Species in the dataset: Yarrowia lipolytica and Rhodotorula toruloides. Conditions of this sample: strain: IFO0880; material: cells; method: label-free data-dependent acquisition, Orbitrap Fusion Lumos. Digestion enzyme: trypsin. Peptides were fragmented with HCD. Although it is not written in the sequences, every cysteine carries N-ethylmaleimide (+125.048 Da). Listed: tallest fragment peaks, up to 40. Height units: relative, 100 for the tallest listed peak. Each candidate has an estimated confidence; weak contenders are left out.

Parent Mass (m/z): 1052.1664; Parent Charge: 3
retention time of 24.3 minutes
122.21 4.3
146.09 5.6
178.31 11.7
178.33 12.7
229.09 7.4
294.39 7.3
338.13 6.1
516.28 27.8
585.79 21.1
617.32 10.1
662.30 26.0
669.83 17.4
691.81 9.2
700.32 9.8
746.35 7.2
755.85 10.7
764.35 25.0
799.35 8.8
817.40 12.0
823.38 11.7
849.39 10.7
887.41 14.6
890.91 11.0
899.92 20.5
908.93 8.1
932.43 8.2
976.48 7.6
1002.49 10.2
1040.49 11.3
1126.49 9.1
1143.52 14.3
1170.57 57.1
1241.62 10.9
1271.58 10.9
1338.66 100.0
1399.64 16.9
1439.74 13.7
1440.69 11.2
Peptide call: NGGAPHQPQQQQQQSTTPAPAANAETPASNK (very high)
Modifications: none
Chemical formula: C129H204N44O49
Monoisotopic mass: 3153.4824 Da
Precursor error: -1.6 ppm
Share of listed intensity explained: 74%
Bond coverage: 13 of 30
Stretches of unproven order: N1-G3, A4-Q7, P8-Q9, S15-T17, P20-A21, A22-N23, A24-T26, P27-K31
Interpreted peaks: 229.09 b3; 516.28 y5; 585.79 y12^2; 662.30 b7; 669.83 y14^2; 691.81 b13-NH3^2; 700.32 b13^2; 755.85 b14-NH3^2; 764.35 b14^2; 799.35 b15-NH3^2; 817.40 y8; 849.39 b16-H2O^2; 887.41 b9; 899.92 b17-H2O^2; 1002.49 y10; 1143.52 b11; 1170.57 y12; 1241.62 y13; 1271.58 b12; 1338.66 y14; 1399.64 b13